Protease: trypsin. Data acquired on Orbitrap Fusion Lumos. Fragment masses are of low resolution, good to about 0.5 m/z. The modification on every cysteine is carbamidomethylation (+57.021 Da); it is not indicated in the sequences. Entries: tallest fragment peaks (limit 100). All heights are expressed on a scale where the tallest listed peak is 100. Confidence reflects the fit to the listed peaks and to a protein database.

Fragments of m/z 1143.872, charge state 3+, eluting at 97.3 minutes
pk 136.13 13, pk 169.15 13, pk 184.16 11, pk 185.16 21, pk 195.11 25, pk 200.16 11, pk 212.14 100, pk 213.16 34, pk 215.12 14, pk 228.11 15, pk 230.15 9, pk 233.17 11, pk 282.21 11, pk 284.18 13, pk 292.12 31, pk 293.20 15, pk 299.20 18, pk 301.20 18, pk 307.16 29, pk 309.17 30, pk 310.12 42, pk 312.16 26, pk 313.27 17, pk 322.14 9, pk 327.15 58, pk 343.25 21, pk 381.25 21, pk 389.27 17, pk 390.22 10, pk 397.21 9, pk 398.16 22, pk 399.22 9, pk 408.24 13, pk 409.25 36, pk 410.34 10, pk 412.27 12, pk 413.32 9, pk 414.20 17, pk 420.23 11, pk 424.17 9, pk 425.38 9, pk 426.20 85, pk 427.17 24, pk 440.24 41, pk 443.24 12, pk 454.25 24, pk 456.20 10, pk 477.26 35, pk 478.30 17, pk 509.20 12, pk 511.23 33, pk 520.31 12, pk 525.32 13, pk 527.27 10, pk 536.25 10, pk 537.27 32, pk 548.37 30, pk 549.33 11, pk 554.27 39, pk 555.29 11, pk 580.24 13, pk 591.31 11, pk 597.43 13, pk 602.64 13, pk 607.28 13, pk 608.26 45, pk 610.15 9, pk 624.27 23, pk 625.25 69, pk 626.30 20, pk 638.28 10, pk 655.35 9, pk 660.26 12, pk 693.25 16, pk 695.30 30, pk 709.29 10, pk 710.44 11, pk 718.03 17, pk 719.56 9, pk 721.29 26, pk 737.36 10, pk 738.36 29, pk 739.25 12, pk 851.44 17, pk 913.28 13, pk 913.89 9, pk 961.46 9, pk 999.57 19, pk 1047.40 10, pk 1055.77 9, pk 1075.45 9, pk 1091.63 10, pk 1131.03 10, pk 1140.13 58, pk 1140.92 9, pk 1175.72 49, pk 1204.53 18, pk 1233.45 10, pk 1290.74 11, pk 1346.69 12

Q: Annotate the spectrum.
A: y2 +CK 307.16, y3 +L 420.23, y4 +G 477.26, y5 +A 548.37, y6 +F 695.30, y8 +EH 961.46, y10 +SR 1204.53, y12 2+ +DD 718.03, y15 2+ +YLD 913.89, y17 2+ +GD 999.57, y19 2+ +AL 1091.63, y20 2+ +P 1140.13, y21 2+ +A 1175.72, y24 2+ +LND 1346.69, b2 +NP 212.14, b3 +D 327.15, b4 +V 426.20, b5 +Q 554.27, b6 +A 625.25, b7 +L 738.36, b8 +L 851.44, b2-NH3 195.11, b3-H2O 309.17, b3-NH3 310.12, b4-H2O 408.24, b5-H2O 536.25, b5-NH3 537.27, b6-H2O 607.28, b6-NH3 608.26, a2 184.16, a3 299.20, a4 398.16, immonium Y 136.13, b4 isotope 427.17, y5 isotope 549.33, b5 isotope 555.29, b6 isotope 626.30, b7 isotope 739.25

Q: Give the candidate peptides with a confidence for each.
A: NPDVQALLNDAPALGDYLDDDSREHFAGLCK
P(correct): 0.99

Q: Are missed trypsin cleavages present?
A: Total missed: 1 (after R23).